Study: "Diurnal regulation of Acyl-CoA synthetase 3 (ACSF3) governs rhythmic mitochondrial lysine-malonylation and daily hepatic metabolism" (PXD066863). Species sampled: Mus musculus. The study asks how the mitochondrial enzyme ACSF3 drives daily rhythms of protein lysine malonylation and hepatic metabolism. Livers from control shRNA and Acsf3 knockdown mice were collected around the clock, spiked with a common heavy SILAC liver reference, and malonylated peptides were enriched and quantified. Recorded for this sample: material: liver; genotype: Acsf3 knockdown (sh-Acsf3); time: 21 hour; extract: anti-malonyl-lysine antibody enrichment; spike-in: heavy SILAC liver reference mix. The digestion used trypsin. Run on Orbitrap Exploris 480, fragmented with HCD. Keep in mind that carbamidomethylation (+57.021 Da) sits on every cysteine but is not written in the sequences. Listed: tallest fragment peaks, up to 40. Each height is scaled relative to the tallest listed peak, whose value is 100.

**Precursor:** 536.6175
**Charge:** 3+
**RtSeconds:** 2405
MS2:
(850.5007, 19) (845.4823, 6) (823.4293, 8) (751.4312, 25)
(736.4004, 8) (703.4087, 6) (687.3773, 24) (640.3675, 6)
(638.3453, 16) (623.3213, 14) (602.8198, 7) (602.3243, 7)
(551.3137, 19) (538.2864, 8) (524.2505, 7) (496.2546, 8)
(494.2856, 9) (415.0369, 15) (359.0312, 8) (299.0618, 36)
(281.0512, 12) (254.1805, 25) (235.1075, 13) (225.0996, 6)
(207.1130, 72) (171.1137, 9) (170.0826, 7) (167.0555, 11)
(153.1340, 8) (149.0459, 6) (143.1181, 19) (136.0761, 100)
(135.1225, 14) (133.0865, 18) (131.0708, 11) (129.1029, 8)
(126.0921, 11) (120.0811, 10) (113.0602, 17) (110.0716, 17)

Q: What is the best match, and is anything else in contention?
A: AYGIESHVLSPAETK(+6)
Confidence in the match: high, 99%
Other possibilities: n/a

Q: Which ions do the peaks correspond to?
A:
- y1, 153.1340
- y2, 254.1805
- y5, 551.3137
- y6, 638.3453
- y7, 751.4312
- y8, 850.5007
- y9^2, 494.2856
- y11^2, 602.3243
- y13^2, 687.3773
- b2, 235.1075
- y1-H2O, 135.1225
- a2, 207.1130
- int GI-CO, 143.1181
- int GI, 171.1137
- int SH, 225.0996
- H immonium, 110.0716
- Y immonium, 136.0761

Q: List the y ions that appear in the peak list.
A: y1, y2, y5, y6, y7, y8, y9, y11 and y13.